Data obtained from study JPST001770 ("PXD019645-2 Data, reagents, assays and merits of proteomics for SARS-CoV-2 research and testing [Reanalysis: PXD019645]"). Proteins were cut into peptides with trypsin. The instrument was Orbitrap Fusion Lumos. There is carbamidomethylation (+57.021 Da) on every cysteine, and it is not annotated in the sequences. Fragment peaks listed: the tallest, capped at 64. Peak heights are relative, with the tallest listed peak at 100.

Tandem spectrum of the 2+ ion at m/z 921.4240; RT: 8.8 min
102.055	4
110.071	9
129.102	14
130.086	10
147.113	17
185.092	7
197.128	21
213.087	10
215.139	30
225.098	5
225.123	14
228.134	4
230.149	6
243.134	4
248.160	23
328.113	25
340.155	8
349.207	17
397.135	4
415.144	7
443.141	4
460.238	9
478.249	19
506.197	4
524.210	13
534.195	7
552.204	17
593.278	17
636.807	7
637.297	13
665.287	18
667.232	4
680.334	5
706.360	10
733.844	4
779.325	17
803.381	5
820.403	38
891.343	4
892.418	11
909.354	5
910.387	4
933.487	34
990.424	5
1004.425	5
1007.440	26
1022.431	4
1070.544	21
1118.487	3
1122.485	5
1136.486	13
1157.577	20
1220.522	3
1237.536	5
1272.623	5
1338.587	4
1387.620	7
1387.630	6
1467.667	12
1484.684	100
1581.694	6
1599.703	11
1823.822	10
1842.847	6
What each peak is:
147.113	y1
248.160	y2
349.207	y3
478.249	y4
593.278	y5
706.360	y6
820.403	y7
933.487	y8
1070.544	y9
1157.577	y10
636.807	y11++
1387.630	y12
1484.684	y13
1599.703	y14
243.134	b2
909.354	b8
1022.431	b9
1136.486	b10
129.102	y1-H2O
130.086	y1-NH3
230.149	y2-H2O
460.238	y4-H2O
803.381	y7-NH3
1467.667	y13-NH3
733.844	y13-H2O++
1581.694	y14-H2O
225.123	b2-H2O
891.343	b8-H2O
1004.425	b9-H2O
102.055	a1
215.139	a2
185.092	DP-CO internal
213.087	DP internal
225.098	SH internal
228.134	LN internal
328.113	DPD internal
415.144	PDDS internal
443.141	DPDD internal
552.204	PDDSH internal
665.287	PDDSHL internal
110.071	immonium H
Putative peptide: ELDPDDSHLNLDETTK
Assignment confidence: firm
Next best: none found
Molecular formula: C76H120N20O33 | Precursor mass error: +0.4 ppm | Explained intensity: 76% | Cleavages seen: 14 of 15